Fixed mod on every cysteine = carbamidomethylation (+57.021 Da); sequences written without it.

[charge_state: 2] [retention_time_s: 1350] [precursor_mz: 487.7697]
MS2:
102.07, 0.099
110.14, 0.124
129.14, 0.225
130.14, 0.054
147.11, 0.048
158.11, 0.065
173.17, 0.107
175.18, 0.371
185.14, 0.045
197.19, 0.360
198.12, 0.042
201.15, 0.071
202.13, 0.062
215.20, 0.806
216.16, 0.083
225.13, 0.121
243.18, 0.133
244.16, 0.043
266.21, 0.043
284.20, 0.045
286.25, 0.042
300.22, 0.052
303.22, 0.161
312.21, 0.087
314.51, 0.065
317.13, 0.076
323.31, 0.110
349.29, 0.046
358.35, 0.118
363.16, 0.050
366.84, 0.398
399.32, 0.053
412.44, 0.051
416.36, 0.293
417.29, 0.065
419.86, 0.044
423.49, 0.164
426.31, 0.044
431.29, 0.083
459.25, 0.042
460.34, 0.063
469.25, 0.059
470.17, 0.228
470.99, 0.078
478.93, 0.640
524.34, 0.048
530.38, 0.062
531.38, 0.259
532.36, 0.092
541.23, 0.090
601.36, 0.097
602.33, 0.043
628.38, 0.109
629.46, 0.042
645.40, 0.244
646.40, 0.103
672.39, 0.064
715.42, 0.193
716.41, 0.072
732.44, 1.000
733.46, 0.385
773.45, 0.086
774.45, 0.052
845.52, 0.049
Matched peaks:
mz,ion
175.18,y1 +R
303.22,y2 +K
416.36,y3 +I
531.38,y4 +D
266.21,y4 2+
645.40,y5 +N
323.31,y5 2+
732.44,y6 +S
366.84,y6 2+
845.52,y7 +L
423.49,y7 2+
243.18,b2 +EL
672.39,b6
158.11,y1-NH3
286.25,y2-NH3
399.32,y3-NH3
628.38,y5-NH3
715.42,y6-NH3
225.13,b2-H2O
312.21,b3-H2O
426.31,b4-H2O
541.23,b5-H2O
102.07,a1
215.20,a2
478.93,p-H2O 2+
417.29,y3 M+1
532.36,y4 M+1
629.46,y5-NH3 M+1
646.40,y5 M+1
716.41,y6-NH3 M+1
733.46,y6 M+1
Best candidate: ELSNDIKR (prob. 0.99)
Modifications: none
Elemental formula: C40H71N13O15
Calculated mass: 973.5193 Da
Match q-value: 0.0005
Protein: Uncharacterized protein (Tb09.211.0080, Q38EF3)
Order not shown by the fragments: none

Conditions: Sample organism: Trypanosoma brucei. The study asks how the organizer protein RESC14 shapes protein interactions within the RNA editing substrate binding complex in Trypanosoma brucei mitochondria. RESC6 and RESC8 were TurboID-tagged in a RESC14 RNAi background, biotinylated mitochondrial proteins were pulled down with streptavidin, and the parental 29-13 cells served as the negative control. The sample: strain: procyclic form 29-13; material: mitochondrial extract; extract: streptavidin pulldown of biotinylated proteins; genotype: RESC6-TurboID, RESC14 RNAi. The protein sample was treated with trypsin for digestion. Which instrument and fragmentation? Orbitrap Fusion Lumos and HCD. Fragment m/z values are accurate only to about 0.5.